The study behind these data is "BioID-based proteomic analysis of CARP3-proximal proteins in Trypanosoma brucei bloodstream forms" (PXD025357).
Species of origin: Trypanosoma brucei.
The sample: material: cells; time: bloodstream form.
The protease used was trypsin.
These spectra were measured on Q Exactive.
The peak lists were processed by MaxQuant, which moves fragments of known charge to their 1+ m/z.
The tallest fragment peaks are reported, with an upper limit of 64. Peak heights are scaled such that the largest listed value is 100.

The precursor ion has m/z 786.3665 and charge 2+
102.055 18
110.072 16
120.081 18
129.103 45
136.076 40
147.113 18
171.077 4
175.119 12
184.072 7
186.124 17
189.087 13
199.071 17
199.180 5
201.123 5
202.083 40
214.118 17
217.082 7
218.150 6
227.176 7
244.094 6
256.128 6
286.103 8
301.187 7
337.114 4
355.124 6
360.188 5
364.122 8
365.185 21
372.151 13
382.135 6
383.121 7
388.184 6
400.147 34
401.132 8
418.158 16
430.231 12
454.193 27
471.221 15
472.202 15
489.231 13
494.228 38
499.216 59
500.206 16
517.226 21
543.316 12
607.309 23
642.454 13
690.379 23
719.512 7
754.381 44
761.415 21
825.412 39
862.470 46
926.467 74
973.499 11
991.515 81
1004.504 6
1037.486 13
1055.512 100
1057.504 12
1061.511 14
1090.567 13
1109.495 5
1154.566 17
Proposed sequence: ESSNVETAFIEM[Oxidation]AK - 99%
Monoisotopic mass: 1570.7185 Da
Intensity explained: 74%
Protein's organism: Trypanosoma brucei
Precursor neutral mass: 1570.718 Da
Order not shown by the fragments: E1-S2, S3-N4
Annotation: 1055.512 y9+ | 991.515 y9-CH4SO+ | 926.467 y8+ | 499.216 b5-H2O+ | 862.470 y8-CH4SO+ | 129.103 y1-H2O+ | 754.381 y6+ | 202.083 internal SN | 825.412 y7+ | 494.228 y4+ | 400.147 b4-H2O+ | 690.379 y6-CH4SO+ | 607.309 y5+ | 761.415 y7-CH4SO+ | 517.226 b5+ | 365.185 y3+ | 102.055 a1+ | 147.113 y1+ | 120.081 imm F | 214.118 internal NV | 186.124 internal NV-CO | 199.071 b2-H2O+ | 418.158 b4+ | 489.231 a5+ | 189.087 a2+ | 543.316 y5-CH4SO+ | 430.231 y4-CH4SO+ | 286.103 b3-H2O+ | 401.132 b4-NH3+ | 301.187 y3-CH4SO+ | 217.082 b2+ | 184.072 internal SN-H2O | 218.150 y2+ | 388.184 internal SSNV | 201.123 y2-NH3+